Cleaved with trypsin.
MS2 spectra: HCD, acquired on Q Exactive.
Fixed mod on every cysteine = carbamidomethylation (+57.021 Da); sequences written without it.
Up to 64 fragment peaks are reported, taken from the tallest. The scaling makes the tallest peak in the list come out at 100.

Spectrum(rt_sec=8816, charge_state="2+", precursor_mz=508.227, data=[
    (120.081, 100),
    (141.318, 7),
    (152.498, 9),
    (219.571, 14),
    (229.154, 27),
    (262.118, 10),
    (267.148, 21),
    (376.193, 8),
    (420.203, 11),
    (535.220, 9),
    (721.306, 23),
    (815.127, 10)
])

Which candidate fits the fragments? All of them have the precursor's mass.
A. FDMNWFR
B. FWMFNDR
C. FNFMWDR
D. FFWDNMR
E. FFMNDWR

Best fit: D
Ion matches (b and y): 0 for A, 0 for B, 1 for C, 3 for D and 1 for E.

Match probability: 98%
Interpreted peaks:
* 120.081 = immonium F
* 267.148 = a2
* 420.203 = y3
* 535.220 = y4
* 721.306 = y5